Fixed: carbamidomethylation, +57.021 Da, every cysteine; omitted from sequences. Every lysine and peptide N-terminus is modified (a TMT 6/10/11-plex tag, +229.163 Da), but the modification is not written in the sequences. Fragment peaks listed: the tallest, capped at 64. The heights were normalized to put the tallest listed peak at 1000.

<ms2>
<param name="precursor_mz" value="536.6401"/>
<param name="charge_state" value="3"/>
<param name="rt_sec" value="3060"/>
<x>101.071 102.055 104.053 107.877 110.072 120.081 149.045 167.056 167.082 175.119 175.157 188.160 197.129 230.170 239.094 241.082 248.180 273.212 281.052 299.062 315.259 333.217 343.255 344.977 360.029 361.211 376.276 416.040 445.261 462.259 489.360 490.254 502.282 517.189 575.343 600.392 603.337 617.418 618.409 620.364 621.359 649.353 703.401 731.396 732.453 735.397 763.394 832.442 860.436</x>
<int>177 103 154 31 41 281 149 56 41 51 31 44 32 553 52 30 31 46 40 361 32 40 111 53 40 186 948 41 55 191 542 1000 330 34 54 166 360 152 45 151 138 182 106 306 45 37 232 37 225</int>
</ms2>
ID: AGSGFNINELK (secure, 99%)
PTMs: only the fixed ones | Precursor error: -6.2 ppm | Cleavages seen: 8 of 10 | Taxon: Danio rerio | Observed mass: 1606.898 Da
Fragment annotation:
376.276: y1+
230.170: whole tag
489.360: y2+
502.282: b4+
120.081: imm. F
763.394: b6+
649.353: b5+
600.392: y3-H2O+
621.359: a5+
102.055: imm. E
445.261: b3+
273.212: a1+
732.453: y4+
618.409: y3+
735.397: a6+
Apparently also in the isolation window: MEIQEMQLK, charge 3, m/z 536.63; its peaks: b2+ 490.254, b3+ 603.337, y3+ 617.418, b4+ 731.396, b5+ 860.436

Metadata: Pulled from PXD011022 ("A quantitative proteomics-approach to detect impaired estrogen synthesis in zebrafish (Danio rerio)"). Source organism: Danio rerio. The sample: material: testis; time: 21 days exposure. The protease here was trypsin. Measurements were performed with Q Exactive as the instrument.